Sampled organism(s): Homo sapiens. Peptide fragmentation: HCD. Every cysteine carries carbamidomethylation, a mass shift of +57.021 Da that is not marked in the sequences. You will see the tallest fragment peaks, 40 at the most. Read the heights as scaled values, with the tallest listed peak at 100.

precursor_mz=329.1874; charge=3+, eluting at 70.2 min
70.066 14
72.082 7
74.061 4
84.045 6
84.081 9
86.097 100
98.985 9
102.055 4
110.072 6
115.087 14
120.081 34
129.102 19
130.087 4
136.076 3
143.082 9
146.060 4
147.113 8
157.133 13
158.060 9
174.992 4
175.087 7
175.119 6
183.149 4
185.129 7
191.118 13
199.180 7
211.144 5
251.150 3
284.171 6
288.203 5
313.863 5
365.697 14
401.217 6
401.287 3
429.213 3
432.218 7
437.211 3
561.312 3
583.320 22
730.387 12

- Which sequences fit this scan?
  LAAFGQ(deam)LHK - 99%

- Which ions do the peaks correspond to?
  86.10 → imm L/I
120.08 → imm F
583.32 → y5
129.10 → y1-H2O
365.70 → y6++
115.09 → AA-CO internal
157.13 → a2
730.39 → y6
84.08 → imm K-NH3
143.08 → AA internal
147.11 → y1
185.13 → b2
401.22 → y7++
284.17 → y2
110.07 → imm H
74.06 → y1++
130.09 → y1-NH3
437.21 → GQ(deam)LH internal
251.15 → LH internal